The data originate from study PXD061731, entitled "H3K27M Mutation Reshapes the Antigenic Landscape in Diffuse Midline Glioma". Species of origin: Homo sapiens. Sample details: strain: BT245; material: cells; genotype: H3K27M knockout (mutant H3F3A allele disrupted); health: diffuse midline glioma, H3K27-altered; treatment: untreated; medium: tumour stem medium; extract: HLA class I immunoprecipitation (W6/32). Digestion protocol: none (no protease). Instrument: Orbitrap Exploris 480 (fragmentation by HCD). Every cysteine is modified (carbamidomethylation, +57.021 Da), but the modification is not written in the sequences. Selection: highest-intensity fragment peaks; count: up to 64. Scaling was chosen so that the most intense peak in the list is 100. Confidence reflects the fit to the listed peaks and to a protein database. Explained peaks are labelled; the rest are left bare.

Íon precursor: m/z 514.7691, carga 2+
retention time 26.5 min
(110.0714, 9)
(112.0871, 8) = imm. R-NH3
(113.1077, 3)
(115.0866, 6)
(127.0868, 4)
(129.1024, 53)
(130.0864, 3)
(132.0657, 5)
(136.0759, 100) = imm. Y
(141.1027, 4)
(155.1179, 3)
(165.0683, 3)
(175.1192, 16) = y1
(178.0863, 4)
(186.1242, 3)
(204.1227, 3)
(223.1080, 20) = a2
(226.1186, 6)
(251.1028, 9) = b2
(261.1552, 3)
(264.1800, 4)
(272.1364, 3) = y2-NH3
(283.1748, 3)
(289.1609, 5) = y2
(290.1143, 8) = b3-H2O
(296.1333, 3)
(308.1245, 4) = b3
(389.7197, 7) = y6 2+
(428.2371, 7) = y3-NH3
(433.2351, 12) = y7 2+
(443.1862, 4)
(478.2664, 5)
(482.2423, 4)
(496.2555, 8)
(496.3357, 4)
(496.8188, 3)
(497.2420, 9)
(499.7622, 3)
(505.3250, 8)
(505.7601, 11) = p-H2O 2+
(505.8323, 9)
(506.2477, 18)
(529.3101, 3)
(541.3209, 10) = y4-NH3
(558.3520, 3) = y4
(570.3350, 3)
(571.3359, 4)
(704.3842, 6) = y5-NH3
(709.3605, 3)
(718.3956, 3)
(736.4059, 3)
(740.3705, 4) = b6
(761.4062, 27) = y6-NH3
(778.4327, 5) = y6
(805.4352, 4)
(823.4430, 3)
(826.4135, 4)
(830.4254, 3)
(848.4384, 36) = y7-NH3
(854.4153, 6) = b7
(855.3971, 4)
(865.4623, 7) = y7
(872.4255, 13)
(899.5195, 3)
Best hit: YSGYIRNR
Confidence in the match: firm
Mass error: +3.6 ppm; Share of listed intensity explained: 56%; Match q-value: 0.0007; Source protein: Structural maintenance of chromosomes flexible hinge domain-containing protein 1 (SMCHD1, A6NHR9); Residues: 283-290; Protein's organism: Homo sapiens; Observed mass: 1027.524 Da; Order not fixed by the main ion series: I5-R6